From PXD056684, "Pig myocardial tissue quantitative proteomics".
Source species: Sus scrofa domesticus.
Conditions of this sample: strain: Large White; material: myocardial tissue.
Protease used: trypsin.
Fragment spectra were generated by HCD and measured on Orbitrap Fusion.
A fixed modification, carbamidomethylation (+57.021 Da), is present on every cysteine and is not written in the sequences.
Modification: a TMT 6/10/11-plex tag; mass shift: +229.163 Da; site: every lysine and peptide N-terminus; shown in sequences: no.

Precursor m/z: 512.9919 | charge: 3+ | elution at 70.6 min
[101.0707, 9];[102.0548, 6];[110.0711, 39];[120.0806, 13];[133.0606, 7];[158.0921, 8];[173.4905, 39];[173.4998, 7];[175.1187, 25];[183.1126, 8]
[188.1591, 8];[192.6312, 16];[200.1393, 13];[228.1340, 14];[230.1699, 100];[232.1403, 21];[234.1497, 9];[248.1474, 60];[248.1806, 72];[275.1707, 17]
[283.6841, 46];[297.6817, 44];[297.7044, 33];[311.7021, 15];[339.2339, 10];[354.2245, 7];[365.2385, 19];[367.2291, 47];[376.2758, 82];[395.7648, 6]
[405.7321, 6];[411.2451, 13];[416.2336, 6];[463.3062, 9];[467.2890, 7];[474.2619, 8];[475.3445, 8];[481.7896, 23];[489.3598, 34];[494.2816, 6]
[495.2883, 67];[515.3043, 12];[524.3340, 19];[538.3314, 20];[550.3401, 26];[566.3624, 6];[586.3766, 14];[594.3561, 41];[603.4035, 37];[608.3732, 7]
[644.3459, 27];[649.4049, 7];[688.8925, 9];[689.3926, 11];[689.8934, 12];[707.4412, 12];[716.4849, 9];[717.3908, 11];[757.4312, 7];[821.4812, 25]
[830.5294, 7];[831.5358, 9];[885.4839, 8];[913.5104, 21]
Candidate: HQVININLK
ID confidence: 0.99
PTMs: only the fixed ones
Molecular formula: C64[13C]8H123N17[15N]2O17
Monoisotopic mass: 1535.9553 Da
Bonds covered: 8 of 8
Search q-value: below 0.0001
Precursor neutral mass: 1535.954 Da
Order not shown by the fragments: none
Peak labels: 230.1699 -> whole tag, 376.2758 -> y(1), 495.2883 -> b(2), 248.1474 -> b(2)^2, 367.2291 -> b(1), 297.6817 -> b(3)^2, 594.3561 -> b(3), 110.0711 -> imm(H), 603.4035 -> y(3), 489.3598 -> y(2), 821.4812 -> b(5), 228.1340 -> internal QV, 586.3766 -> y(3)-NH3, 411.2451 -> b(5)^2, 200.1393 -> internal QV-CO, 707.4412 -> b(4), 339.2339 -> a(1), 101.0707 -> imm(Q), 716.4849 -> y(4), 354.2245 -> b(4)^2, 830.5294 -> y(5), 467.2890 -> a(2), 566.3624 -> a(3)